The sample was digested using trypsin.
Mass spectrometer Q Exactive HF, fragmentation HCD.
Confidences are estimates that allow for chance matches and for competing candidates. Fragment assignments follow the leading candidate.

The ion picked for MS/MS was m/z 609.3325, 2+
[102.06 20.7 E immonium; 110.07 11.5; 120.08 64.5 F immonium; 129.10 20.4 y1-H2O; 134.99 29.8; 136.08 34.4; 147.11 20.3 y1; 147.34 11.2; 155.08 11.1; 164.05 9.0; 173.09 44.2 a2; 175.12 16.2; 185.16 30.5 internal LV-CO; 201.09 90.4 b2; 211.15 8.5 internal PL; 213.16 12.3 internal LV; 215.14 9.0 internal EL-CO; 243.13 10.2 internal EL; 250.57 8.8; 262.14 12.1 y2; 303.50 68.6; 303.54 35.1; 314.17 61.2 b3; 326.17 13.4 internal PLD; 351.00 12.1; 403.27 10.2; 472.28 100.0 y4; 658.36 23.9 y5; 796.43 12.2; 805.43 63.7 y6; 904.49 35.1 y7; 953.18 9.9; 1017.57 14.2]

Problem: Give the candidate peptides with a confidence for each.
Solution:
- AELVFWPLDK, 99%

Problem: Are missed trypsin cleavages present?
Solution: It has none.

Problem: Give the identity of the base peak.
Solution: It is y4 at m/z 472.28: the last 4 residues (PLDK), charge 1+.

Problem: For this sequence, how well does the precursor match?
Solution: Taking 609.3319 as the calculated m/z, the error equals +1.0 ppm.